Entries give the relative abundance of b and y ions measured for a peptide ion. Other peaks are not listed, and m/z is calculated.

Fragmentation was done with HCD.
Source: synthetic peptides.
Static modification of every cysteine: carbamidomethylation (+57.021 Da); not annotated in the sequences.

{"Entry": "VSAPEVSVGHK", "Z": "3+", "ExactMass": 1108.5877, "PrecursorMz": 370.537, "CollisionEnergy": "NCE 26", "mz": [147.113,187.108,264.150,284.172,341.193,355.198,426.732,440.262,462.251,484.240,505.767,527.294,626.362,755.405,852.457], "y": [2,5,2,2,7,1,100,5,11,5,4,19,12,8,11], "assignment": ["y1","b2","y5^2+","y2","y3","b4","y8^2+","y4","y9^2+","b5","y10^2+","y5","y6","y7","y8"]}

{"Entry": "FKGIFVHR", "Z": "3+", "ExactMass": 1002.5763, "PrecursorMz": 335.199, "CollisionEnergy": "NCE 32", "mz": [156.593,175.119,206.127,276.171,279.661,312.178,333.192,336.203,364.714,411.246,428.761,446.276,558.315,671.399,728.420], "y": [8,100,4,8,12,75,6,2,5,55,4,10,97,8,44], "assignment": ["y2^2+","y1","y3^2+","b2","y4^2+","y2","b3","y5^2+","y6^2+","y3","y7^2+","b4","y4","y5","y6"]}

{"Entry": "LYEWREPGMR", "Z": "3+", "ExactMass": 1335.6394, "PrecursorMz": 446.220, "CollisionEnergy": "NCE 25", "mz": [175.119,277.155,373.192,460.234,466.232,530.753,589.276,612.285], "y": [2,7,2,7,28,100,1,88], "assignment": ["y1","b2","y6^2+","y4","y7^2+","y8^2+","y5","y9^2+"]}

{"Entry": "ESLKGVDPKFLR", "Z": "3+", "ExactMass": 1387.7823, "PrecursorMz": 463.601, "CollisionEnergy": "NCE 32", "mz": [175.119,217.082,282.187,288.203,330.166,330.713,435.271,466.272,515.282,530.319,563.366,614.351,660.419,729.378,775.446,931.536], "y": [38,4,6,8,2,100,97,4,5,7,70,4,12,22,2,4], "assignment": ["y1","b2","y4^2+","y2","b3","y5^2+","y3","y8^2+","b5","y9^2+","y4","b6","y5","b7","y6","y8"]}

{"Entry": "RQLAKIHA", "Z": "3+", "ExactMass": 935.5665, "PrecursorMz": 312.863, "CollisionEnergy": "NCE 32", "mz": [227.114,235.148,285.167,340.198,355.737,398.251,424.267,468.293,469.288,539.330,597.383], "y": [81,1,100,14,4,34,5,9,16,5,13], "assignment": ["y2","b4^2+","b2","y3","b6^2+","b3","b7^2+","y4","b4","y5","b5"]}

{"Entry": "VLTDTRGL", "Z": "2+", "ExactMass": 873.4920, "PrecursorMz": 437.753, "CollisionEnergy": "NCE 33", "mz": [213.160,345.224,446.272,561.299,662.347,775.431], "y": [14,1,83,16,100,23], "assignment": ["b2","y3","y4","y5","y6","y7"]}

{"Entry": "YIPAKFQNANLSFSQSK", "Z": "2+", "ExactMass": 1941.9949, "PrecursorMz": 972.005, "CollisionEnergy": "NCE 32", "mz": [147.113,234.145,277.155,362.203,374.207,449.235,596.304,683.336,720.408,749.886,785.405,796.420,833.931,890.473,910.463,981.500,1095.543,1223.601,1370.670,1498.765,1666.855], "y": [2,10,8,4,2,14,8,14,3,17,6,6,100,3,8,8,12,10,17,3,4], "assignment": ["y1","y2","b2","y3","b3","y4","y5","y6","b6","y13^2+","y14^2+","y7","y15^2+","y16^2+","y8","y9","y10","y11","y12","y13","y15"]}

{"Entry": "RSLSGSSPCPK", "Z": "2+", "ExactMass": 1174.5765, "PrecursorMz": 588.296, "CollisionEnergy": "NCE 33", "mz": [244.166,357.224,386.701,404.196,444.257,501.249,675.342,732.334,772.395,819.367,932.425,1019.483], "y": [100,2,2,6,1,14,60,2,3,3,80,4], "assignment": ["y2","b3","b8^2+","y3","b4","y4","b7","y7","b8","y8","b9","y10"]}

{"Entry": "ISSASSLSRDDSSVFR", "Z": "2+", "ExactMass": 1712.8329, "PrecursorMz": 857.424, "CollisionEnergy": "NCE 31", "mz": [175.119,201.123,288.155,322.187,359.193,421.256,446.225,491.241,508.288,533.257,534.757,591.299,595.320,603.784,634.815,647.299,678.331,710.347,713.850,757.366,800.882,825.374,889.474,1004.501,1119.528,1206.560,1293.592,1392.660,1539.729], "y": [53,11,2,9,3,5,3,3,5,2,4,5,100,2,5,2,4,31,6,8,6,18,9,28,75,5,10,15,19], "assignment": ["y1","b2","b3","y2","b4","y3","b5","y8^2+","y4","b6","y9^2+","y10^2+","y5","b12^2+","y11^2+","b13^2+","y12^2+","y6","y13^2+","y14^2+","y15^2+","y7","b9","b10","b11","b12","b13","b14","b15"]}

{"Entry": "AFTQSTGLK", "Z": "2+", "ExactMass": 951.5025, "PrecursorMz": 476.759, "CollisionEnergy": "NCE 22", "mz": [147.113,219.113,317.218,320.160,367.706,418.266,441.240,505.298,633.357,734.404,881.473], "y": [4,36,3,7,32,3,15,17,20,100,2], "assignment": ["y1","b2","y3","b3","y7^2+","y4","y8^2+","y5","y6","y7","y8"]}